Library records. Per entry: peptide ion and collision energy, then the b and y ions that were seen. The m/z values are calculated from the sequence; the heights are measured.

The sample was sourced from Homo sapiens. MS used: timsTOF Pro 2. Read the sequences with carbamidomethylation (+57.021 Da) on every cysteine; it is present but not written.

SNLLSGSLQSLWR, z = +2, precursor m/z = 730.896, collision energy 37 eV
946.51=100 [y8] / 1033.54=80 [y9] / 689.37=60 [y5] / 361.20=45 [y2] / 315.17=44 [b3] / 561.31=43 [y4] / 802.46=13 [y6] / 889.49=12 [y7]
1146.63=12 [y10]

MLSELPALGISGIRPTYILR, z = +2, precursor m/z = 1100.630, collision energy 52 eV
762.45=100 [y6] / 742.38=57 [b7] / 461.21=54 [b4] / 245.13=48 [b2] / 1025.57=46 [b10] / 1088.66=30 [y9] / 574.29=24 [b5] / 1626.97=24 [y15]
401.29=22 [y3]

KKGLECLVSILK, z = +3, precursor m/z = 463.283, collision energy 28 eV
260.20=100 [y2] / 559.38=97 [y5] / 630.37=77 [y11++] / 672.47=66 [y6] / 460.31=64 [y4] / 556.35=64 [b5] / 1128.64=48 [b10] / 716.38=42 [b6]
358.69=35 [b6++] / 829.46=32 [b7] / 415.23=31 [b7++] / 481.27=31 [y8++] / 373.28=14 [y3] / 1131.64=14 [y10]

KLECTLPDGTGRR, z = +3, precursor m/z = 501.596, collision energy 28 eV
486.76=100 [y9++] / 631.30=100 [y11++] / 758.39=96 [y7] / 379.70=93 [y7++] / 632.31=93 [b5] / 436.24=88 [y8++] / 566.78=78 [y10++] / 1132.55=49 [y10]
546.31=48 [y5] / 687.84=35 [y12++]

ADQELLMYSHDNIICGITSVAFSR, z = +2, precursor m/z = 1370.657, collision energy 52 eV
480.26=100 [y4] / 444.17=88 [b4] / 1097.54=88 [y10] / 1437.75=76 [y13] / 1188.54=35 [b10] / 1689.84=32 [y15]

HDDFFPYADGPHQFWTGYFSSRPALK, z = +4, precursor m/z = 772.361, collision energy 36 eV
584.39=100 [y5] / 662.26=85 [b5] / 844.43=76 [y14++] / 837.85=64 [b14++] / 534.80=53 [y9++] / 563.31=53 [y10++] / 428.29=46 [y4] / 1009.93=45 [b17++]
453.26=41 [y8++] / 993.41=41 [b8] / 253.09=39 [b2] / 380.16=38 [b6++] / 613.83=38 [y11++] / 1047.51=36 [y18++] / 671.42=35 [y6] / 758.45=34 [y7]
1091.46=34 [b18++] / 1164.56=33 [y20++] / 515.19=32 [b4] / 905.52=30 [y8] / 706.87=26 [y12++] / 981.42=23 [b16++] / 497.21=22 [b8++] / 990.00=22 [y17++]
1083.03=22 [y19++] / 930.89=21 [b15++] / 780.40=20 [y13++] / 1108.44=19 [b9] / 368.12=18 [b3] / 1068.58=18 [y9] / 461.69=17 [b7++] / 700.29=10 [b12++]
922.37=10 [b7] / 1125.61=9 [y10] / 1226.65=9 [y11] / 1213.09=8 [y21++]